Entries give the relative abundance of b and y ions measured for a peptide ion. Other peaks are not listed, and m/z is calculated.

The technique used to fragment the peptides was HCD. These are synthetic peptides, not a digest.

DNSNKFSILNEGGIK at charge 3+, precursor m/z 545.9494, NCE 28
(147.113;6.0) [y1]
(230.077;15.0) [b2]
(260.197;1.0) [y2]
(309.166;2.0) [y6++]
(317.109;2.0) [b3]
(317.218;3.0) [y3]
(365.708;14.0) [y7++]
(374.240;16.0) [y4]
(397.177;5.0) [b7++]
(431.152;2.0) [b4]
(453.719;2.0) [b8++]
(503.282;17.0) [y5]
(559.247;3.0) [b5]
(567.283;1.0) [b10++]
(603.348;5.0) [y11++]
(617.325;100.0) [y6]
(660.370;6.0) [y12++]
(703.886;31.0) [y13++]
(706.315;8.0) [b6]
(730.409;85.0) [y7]
(760.907;2.0) [y14++]
(793.348;33.0) [b7]
(843.493;11.0) [y8]
(906.432;25.0) [b8]
(930.525;10.0) [y9]
(1019.516;2.0) [b9]
(1077.594;5.0) [y10]

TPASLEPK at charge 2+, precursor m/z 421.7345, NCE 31
(147.113;8.0) [y1]
(199.108;15.0) [b2]
(244.166;100.0) [y2]
(270.145;5.0) [b3]
(357.177;2.0) [b4]
(371.211;72.0) [y7++]
(373.208;5.0) [y3]
(470.261;6.0) [b5]
(486.292;5.0) [y4]
(573.324;35.0) [y5]
(599.304;2.0) [b6]
(644.361;59.0) [y6]
(741.414;14.0) [y7]

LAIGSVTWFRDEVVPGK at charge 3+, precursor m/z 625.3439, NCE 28
(147.113;5.0) [y1]
(185.128;41.0) [b2]
(204.134;6.0) [y2]
(298.213;4.0) [b3]
(301.187;100.0) [y3]
(355.234;2.0) [b4]
(400.255;6.0) [y4]
(499.324;1.0) [y5]
(523.785;1.0) [y9++]
(616.825;6.0) [y10++]
(628.366;1.0) [y6]
(667.349;13.0) [y11++]
(716.883;7.0) [y12++]
(760.399;15.0) [y13++]
(788.910;81.0) [y14++]
(845.452;53.0) [y15++]
(880.970;21.0) [y16++]
(1046.563;1.0) [y9]
(1333.690;1.0) [y11]

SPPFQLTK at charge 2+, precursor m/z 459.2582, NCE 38
(147.113;62.0) [y1]
(185.092;41.0) [b2]
(248.160;39.0) [y2]
(282.145;3.0) [b3]
(361.245;28.0) [y3]
(367.216;14.0) [y6++]
(415.742;13.0) [y7++]
(429.213;3.0) [b4]
(489.303;20.0) [y4]
(636.372;31.0) [y5]
(733.424;100.0) [y6]

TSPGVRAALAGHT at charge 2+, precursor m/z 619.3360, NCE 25
(525.296;100.0) [y11++]
(559.807;80.0) [b12++]
(568.812;40.0) [y12++]
(981.548;20.0) [b11]

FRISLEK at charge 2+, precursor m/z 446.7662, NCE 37
(147.113;82.0) [y1]
(252.650;8.0) [b4++]
(276.155;14.0) [y2]
(304.177;38.0) [b2]
(417.261;11.0) [b3]
(504.293;100.0) [b4]
(617.377;90.0) [b5]
(745.457;3.0) [y6]
(746.420;67.0) [b6]

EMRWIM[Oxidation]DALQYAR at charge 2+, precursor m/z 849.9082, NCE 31
(175.119;27.3) [y1]
(417.191;27.3) [b3]
(721.399;100.0) [y6]
(785.387;54.5) [y12++]
(836.426;18.2) [y7]
(978.417;27.3) [b7]

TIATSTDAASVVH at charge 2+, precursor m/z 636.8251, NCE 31
(156.077;100.0) [y1]
(215.139;61.0) [b2]
(255.145;34.0) [y2]
(354.214;15.0) [y3]
(387.224;12.0) [b4]
(441.246;22.0) [y4]
(512.283;14.0) [y5]
(583.320;28.0) [y6]
(698.347;34.0) [y7]
(799.394;44.0) [y8]
(886.427;65.0) [y9]
(987.474;53.0) [y10]
(1058.511;66.0) [y11]

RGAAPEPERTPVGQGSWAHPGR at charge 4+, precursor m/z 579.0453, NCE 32
(175.119;25.0) [y1]
(227.132;11.0) [b5++]
(233.630;30.0) [y4++]
(269.148;10.0) [y5++]
(329.193;100.0) [y3]
(356.204;28.0) [b4]
(362.188;15.0) [y6++]
(405.704;7.0) [y7++]
(416.879;6.0) [y12+++]
(434.215;9.0) [y8++]
(466.252;76.0) [y4]
(498.244;6.0) [y9++]
(501.927;7.0) [b15+++]
(533.275;9.0) [b10++]
(537.289;59.0) [y5]
(577.961;25.0) [y16+++]
(582.299;38.0) [b6]
(624.815;11.0) [y12++]
(631.336;38.0) [b12++]
(653.326;10.0) [y18+++]
(659.847;33.0) [b13++]
(662.329;8.0) [b19+++]
(723.369;34.0) [y6]
(723.876;27.0) [b14++]
(752.387;48.0) [b15++]
(753.390;17.0) [y14++]
(795.903;63.0) [b16++]
(808.395;7.0) [b8]
(810.401;16.0) [y7]
(817.911;7.0) [y15++]
(866.437;8.0) [y16++]
(867.422;29.0) [y8]
(888.942;18.0) [b17++]
(924.461;46.0) [b18++]

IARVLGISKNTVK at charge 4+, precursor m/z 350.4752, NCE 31
(147.113;90.6) [y1]
(185.128;7.6) [b2]
(197.127;1.9) [y5+++]
(220.653;3.8) [b4++]
(246.181;20.8) [y2]
(295.187;7.6) [y5++]
(338.703;37.7) [y6++]
(341.230;28.3) [b3]
(347.229;20.8) [y3]
(395.245;5.7) [y7++]
(405.591;7.6) [y11+++]
(423.756;13.2) [y8++]
(429.270;100.0) [y12+++]
(440.298;47.2) [b4]
(461.272;66.0) [y4]
(480.298;9.4) [y9++]
(529.832;3.8) [y10++]
(553.382;3.8) [b5]
(589.367;32.1) [y5]
(610.404;79.2) [b6]
(676.399;83.0) [y6]
(723.488;1.9) [b7]
(789.483;3.8) [y7]
(846.504;5.7) [y8]

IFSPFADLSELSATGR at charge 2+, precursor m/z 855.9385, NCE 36
(175.119;19.0) [y1]
(232.140;11.0) [y2]
(261.160;37.0) [b2]
(333.188;8.0) [y3]
(348.192;6.0) [b3]
(404.225;14.0) [y4]
(491.257;33.0) [y5]
(604.341;39.0) [y6]
(733.384;31.0) [y7]
(820.416;83.0) [y8]
(933.500;100.0) [y9]
(1048.527;82.0) [y10]
(1119.564;84.0) [y11]
(1266.632;46.0) [y12]
(1363.685;69.0) [y13]
(1450.717;31.0) [y14]

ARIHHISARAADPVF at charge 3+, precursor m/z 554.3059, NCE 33
(166.086;25.0) [y1]
(228.146;1.0) [b2]
(308.177;9.0) [b5++]
(362.207;1.0) [y3]
(364.719;4.0) [b6++]
(478.288;11.0) [b4]
(521.805;1.0) [b9++]
(592.842;3.0) [b11++]
(615.347;6.0) [b5]
(650.355;100.0) [b12++]
(698.881;31.0) [b13++]
(748.416;11.0) [b14++]
(933.479;3.0) [y9]

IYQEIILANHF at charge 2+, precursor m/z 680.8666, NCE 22
(166.086;6.0) [y1]
(277.155;42.0) [b2]
(303.145;7.0) [y2]
(405.213;36.0) [b3]
(414.242;1.0) [y7++]
(417.188;23.0) [y3]
(488.225;65.0) [y4]
(534.256;56.0) [b4]
(542.793;64.0) [y9++]
(598.327;15.0) [b10++]
(601.309;78.0) [y5]
(624.325;26.0) [y10++]
(647.340;55.0) [b5]
(714.393;100.0) [y6]
(760.424;39.0) [b6]
(827.477;48.0) [y7]
(873.508;19.0) [b7]
(944.545;8.0) [b8]
(956.520;70.0) [y8]
(1058.588;2.0) [b9]
(1084.579;67.0) [y9]
(1247.642;11.0) [y10]

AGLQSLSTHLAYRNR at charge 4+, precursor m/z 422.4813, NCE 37
(129.066;11.0) [b2]
(175.119;16.0) [y1]
(242.150;8.0) [b3]
(289.162;6.0) [y2]
(304.667;3.0) [y4++]
(310.507;10.0) [y7+++]
(340.185;8.0) [y5++]
(344.190;2.0) [y8+++]
(373.200;4.0) [y9+++]
(396.727;21.0) [y6++]
(448.235;2.0) [b9++]
(457.241;10.0) [b5]
(465.257;36.0) [y7++]
(515.781;30.0) [y8++]
(559.297;100.0) [y9++]
(608.326;6.0) [y4]
(615.839;30.0) [y10++]
(659.355;40.0) [y11++]
(679.363;11.0) [y5]
(723.384;11.0) [y12++]
(758.404;1.0) [b8]
(792.448;8.0) [y6]